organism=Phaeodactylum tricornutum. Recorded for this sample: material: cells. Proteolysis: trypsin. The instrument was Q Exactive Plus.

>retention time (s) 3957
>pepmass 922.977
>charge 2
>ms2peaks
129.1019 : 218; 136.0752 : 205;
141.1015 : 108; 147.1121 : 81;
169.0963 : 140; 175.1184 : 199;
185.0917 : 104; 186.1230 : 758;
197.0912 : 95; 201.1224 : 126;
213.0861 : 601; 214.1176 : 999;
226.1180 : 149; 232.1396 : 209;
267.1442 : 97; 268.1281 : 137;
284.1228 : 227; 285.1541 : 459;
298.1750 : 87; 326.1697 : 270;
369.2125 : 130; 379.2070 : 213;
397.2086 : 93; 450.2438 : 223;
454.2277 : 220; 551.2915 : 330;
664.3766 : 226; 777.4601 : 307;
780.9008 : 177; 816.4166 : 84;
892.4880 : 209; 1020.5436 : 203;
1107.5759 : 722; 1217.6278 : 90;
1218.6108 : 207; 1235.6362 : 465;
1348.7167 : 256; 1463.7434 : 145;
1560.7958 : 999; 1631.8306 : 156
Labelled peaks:
y1 +R: 175.1184
y2 +G: 232.1396
y3 +F: 379.2070
y4 +A: 450.2438
y5 +T: 551.2915
y6 +L: 664.3766
y7 +L: 777.4601
y8 +D: 892.4880
y9 +Q: 1020.5436
y10 +S: 1107.5759
y11 +Q: 1235.6362
y12 +I: 1348.7167
y13 +D: 1463.7434
y14 +P: 1560.7958
y14++: 780.9008
y15 +A: 1631.8306
y15++: 816.4166
b2 +NV: 214.1176
b3 +A: 285.1541
y11-H2O: 1217.6278
y11-NH3: 1218.6108
b2-NH3: 197.0912
b3-H2O: 267.1442
b3-NH3: 268.1281
a2: 186.1230
int(AP-CO): 141.1015
int(AP): 169.0963
int(PD-CO): 185.0917
int(PD): 213.0861
int(APD): 284.1228
int(PDI): 326.1697
int(APDI): 397.2086
int(PDIQ): 454.2277
Candidate sequences:
* NVAPDIQSQDLLTAFGR | very high
PTMs: none; Bonds covered: 15 of 16; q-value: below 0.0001; Species: Phaeodactylum tricornutum; Stretches of unproven order: N1-V2